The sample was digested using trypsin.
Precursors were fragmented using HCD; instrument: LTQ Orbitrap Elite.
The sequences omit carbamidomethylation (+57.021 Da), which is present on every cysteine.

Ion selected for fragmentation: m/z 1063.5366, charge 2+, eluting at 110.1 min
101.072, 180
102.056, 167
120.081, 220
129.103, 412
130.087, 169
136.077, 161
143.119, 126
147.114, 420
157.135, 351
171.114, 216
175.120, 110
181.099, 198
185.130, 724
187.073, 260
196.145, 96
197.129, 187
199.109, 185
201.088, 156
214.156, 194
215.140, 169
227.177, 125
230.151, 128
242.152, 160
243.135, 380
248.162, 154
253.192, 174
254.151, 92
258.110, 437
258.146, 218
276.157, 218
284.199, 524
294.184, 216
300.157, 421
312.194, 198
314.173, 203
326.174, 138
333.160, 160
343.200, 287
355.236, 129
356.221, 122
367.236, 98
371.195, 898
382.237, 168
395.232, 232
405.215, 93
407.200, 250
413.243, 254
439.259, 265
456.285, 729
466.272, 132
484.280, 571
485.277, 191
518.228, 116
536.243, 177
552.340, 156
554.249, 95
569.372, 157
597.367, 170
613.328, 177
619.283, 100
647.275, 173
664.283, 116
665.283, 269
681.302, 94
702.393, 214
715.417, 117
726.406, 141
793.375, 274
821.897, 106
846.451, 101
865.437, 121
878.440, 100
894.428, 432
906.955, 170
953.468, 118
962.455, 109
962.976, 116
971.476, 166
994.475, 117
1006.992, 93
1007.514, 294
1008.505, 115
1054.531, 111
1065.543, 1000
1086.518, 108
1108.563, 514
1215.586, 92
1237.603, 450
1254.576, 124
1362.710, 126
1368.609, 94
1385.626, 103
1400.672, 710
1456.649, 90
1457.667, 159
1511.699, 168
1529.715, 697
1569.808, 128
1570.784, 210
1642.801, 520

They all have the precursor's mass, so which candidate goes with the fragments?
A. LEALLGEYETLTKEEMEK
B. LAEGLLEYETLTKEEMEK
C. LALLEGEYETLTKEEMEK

Choice B, LAEGLLEYETLTKEEMEK. b and y ion matches: 18 for A, 24 for B and 17 for C.

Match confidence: 99%
Fragment matches: 102.06 immonium E, 129.10 y1-18, 130.09 y1-17, 136.08 immonium Y, 143.12 internal GL-28, 147.11 y1, 157.14 a2, 171.11 internal GL, 185.13 b2, 187.07 internal EG, 197.13 internal TL-18, 201.09 internal AE, 215.14 internal TL, 227.18 internal LL, 230.15 internal TK, 243.14 internal LE, 258.11 internal AEG, 258.15 y2-18, 276.16 y2, 284.20 internal GLL, 300.16 internal EGL, 314.17 b3, 343.20 a4, 356.22 internal LLE, 371.20 b4, 407.20 y3, 413.24 internal EGLL, 456.29 a5, 466.27 b5-18, 484.28 b5, 518.23 y4-18, 536.24 y4, 569.37 a6, 597.37 b6, 647.28 y5-18, 665.28 y5, 726.41 b7, 793.38 y6, 821.90 y13^2, 878.44 y14^2, 894.43 y7, 906.96 y15^2, 971.48 y16^2, 1006.99 y17^2, 1007.51 y8, 1054.53 precursor-18^2, 1108.56 y9, 1237.60 y10, 1400.67 y11, 1511.70 y12-18, 1529.72 y12, 1642.80 y13